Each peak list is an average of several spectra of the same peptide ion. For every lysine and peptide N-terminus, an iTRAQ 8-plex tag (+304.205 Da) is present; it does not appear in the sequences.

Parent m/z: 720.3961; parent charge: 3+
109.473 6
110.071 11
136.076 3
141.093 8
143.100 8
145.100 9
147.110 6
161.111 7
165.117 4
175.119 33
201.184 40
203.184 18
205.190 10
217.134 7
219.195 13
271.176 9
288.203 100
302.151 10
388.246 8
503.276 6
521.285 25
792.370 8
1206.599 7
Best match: TDKPFGINGSMDLR - probable, 90%
Elemental formula: C80[13C]14H155N25[15N]2O28S
Calculated mass: 2158.1666 Da
Intensity explained: 55%
Cleavages seen: 5 of 13
Protein: Photosystem II 10 kDa polypeptide, chloroplastic (PSBR, P27202)
Residues: 49-62
Protein's organism: Arabidopsis thaliana
Ions assigned:
109.473 6 none
110.071 11 none
136.076 3 none
141.093 8 none
143.100 8 none
145.100 9 none
147.110 6 none
161.111 7 none
165.117 4 none
175.119 33 y1
201.184 40 none
203.184 18 none
205.190 10 none
217.134 7 none
219.195 13 none
271.176 9 y2-NH3
288.203 100 y2
302.151 10 y5-H2O^2+
388.246 8 none
503.276 6 b2-H2O
521.285 25 b2
792.370 8 y7
1206.599 7 y11

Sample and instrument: The sample was obtained from Arabidopsis thaliana. Precursors were fragmented using HCD.